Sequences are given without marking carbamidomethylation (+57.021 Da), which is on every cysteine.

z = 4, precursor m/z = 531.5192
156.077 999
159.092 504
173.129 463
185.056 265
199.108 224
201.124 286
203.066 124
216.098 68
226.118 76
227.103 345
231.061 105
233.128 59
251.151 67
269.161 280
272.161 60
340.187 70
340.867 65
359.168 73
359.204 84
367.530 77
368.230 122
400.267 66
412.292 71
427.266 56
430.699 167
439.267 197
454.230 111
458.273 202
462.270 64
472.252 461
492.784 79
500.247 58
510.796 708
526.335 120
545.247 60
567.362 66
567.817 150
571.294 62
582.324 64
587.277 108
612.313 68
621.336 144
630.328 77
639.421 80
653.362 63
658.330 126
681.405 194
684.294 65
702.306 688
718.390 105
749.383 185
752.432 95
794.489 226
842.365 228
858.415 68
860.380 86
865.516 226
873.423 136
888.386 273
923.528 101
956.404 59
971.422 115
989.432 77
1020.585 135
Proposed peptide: DDIRSDWTNPEINKAVLH (0.99)
Modified residues: none | Chemical formula: C92H143N27O31 | Monoisotopic mass: 2122.0443 Da | Precursor error: +1.6 ppm | Intensity explained: 66% | Bond coverage: 15 of 17 | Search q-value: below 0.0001 | Measured neutral mass: 2122.048 Da | Residues the ladder does not order: I3-R4
Fragment matches: 156.077 [y1], 269.161 [y2], 368.230 [y3], 439.267 [y4], 567.362 [y5], 681.405 [y6], 794.489 [y7], 923.528 [y8], 462.270 [y8^2], 1020.585 [y9], 510.796 [y9^2], 340.867 [y9^3], 567.817 [y10^2], 231.061 [b2], 500.247 [b4], 587.277 [b5], 702.306 [b6], 888.386 [b7], 989.432 [b8], 251.151 [y2-H2O], 684.294 [b6-H2O], 971.422 [b8-H2O], 203.066 [a2], 472.252 [a4], 199.108 [int PE-CO], 216.098 [int TN], 227.103 [int PE], 340.187 [int PEI], 359.168 [int RSD], 412.292 [int KAVL], 427.266 [int INKA], 454.230 [int NPEI], 545.247 [int RSDW], 582.324 [int PEINK], 653.362 [int PEINKA], 159.092 [imm(W)]

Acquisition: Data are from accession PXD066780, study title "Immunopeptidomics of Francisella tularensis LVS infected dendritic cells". The peptides were measured without protease digestion. Note that the instrument was Q Exactive.